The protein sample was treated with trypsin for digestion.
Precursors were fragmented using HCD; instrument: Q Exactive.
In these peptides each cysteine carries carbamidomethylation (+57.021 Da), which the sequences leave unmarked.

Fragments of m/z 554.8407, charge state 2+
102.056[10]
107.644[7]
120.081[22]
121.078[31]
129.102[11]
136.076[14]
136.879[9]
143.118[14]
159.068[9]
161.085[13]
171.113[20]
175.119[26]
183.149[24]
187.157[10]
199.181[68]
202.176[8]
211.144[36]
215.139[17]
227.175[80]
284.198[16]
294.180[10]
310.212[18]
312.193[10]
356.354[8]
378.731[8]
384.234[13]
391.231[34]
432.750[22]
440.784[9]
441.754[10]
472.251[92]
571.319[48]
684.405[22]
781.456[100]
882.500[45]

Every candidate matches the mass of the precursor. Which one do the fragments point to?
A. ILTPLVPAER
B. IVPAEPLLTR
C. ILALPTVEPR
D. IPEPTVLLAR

A (ILTPLVPAER). b and y ions that find a matching peak: 9 for A, 2 for B, 4 for C and 2 for D.

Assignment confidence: firm, 99%
Identified fragments: 102.056: Imm-E | 175.119: y1 | 183.149: int. PL-CO | 199.181: a2 | 211.144: int. PL | 215.139: int. LT | 227.175: b2 | 294.180: int. LTP-H2O | 310.212: b3-H2O | 312.193: int. LTP | 391.231: y7++ | 432.750: y8-H2O++ | 441.754: y8++ | 472.251: y4 | 571.319: y5 | 684.405: y6 | 781.456: y7 | 882.500: y8